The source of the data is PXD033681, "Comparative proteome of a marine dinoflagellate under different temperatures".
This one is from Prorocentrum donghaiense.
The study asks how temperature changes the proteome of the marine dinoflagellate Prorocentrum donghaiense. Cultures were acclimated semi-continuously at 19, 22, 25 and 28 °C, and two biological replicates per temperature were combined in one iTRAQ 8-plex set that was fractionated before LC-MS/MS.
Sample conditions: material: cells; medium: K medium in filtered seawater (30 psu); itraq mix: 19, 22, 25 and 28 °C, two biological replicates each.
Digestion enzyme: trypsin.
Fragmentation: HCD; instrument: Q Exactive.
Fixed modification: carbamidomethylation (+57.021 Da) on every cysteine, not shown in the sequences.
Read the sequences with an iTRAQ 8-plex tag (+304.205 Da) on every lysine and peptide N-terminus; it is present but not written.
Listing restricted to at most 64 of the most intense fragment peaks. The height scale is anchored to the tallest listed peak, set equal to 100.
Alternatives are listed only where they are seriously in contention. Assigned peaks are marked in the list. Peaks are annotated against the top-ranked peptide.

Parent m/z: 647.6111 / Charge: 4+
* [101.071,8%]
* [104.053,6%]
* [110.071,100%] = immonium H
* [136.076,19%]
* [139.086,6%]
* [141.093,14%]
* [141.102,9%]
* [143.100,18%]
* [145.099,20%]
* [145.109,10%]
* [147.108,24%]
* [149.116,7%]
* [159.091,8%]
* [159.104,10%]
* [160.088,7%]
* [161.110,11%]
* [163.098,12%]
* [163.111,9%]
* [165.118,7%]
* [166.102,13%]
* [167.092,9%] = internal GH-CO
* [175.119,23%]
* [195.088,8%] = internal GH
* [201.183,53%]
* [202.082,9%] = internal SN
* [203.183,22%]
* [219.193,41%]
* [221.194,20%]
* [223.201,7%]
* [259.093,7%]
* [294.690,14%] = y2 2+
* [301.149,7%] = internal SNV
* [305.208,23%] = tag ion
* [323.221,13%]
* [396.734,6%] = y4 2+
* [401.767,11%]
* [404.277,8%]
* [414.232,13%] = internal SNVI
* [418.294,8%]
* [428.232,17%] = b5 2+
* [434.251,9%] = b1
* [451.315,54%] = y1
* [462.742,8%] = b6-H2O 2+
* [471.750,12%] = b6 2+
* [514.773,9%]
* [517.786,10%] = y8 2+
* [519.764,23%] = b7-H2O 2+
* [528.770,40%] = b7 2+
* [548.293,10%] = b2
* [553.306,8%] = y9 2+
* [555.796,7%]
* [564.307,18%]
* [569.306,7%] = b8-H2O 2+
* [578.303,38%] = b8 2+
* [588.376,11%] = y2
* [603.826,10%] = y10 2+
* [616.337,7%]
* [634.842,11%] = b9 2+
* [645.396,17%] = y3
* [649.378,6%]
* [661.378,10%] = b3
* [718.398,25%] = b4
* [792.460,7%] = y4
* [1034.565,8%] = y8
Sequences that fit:
#1 ENLGHSNVILTAGGGAFGHK (99%)
Modifications: only the fixed ones | Calculated mass: 2586.4128 Da | Mass error: +1.0 ppm | Observed mass: 2586.415 Da